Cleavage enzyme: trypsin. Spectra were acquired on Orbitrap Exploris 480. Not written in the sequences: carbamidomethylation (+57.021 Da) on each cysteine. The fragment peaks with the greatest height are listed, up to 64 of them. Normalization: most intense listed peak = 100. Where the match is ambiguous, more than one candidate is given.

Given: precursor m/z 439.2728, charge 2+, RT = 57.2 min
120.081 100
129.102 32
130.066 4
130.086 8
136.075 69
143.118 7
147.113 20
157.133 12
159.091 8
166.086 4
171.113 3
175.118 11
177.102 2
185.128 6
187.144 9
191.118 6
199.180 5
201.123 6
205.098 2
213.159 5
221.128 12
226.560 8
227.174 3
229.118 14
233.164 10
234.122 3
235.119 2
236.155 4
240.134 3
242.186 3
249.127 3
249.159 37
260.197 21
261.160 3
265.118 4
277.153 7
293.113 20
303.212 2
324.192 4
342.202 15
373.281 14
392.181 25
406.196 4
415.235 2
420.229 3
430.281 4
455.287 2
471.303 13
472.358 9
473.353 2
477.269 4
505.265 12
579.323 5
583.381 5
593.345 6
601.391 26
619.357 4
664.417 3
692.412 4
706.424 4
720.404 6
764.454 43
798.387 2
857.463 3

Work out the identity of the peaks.
imm. Y 136.075, y6 764.454, a2 249.159, y1-H2O 129.102, y5 601.391, int. YEV 392.181, y2 260.197, y1 147.113, int. EVL 342.202, y3 373.281, b4 505.265, y1-NH3 130.086, b2 277.153, y5-H2O 583.381, b3 406.196, a4 477.269, int. EVL-H2O 324.192, y2-H2O 242.186, int. EVLL 455.287

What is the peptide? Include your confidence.
IYEVLLK
Est. probability: 99%

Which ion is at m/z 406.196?
The ion b3 gives the peak at m/z 406.196; it corresponds to the first 3 residues (IYE), charge 1+.

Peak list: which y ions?
y1, y2, y3, y5 and y6.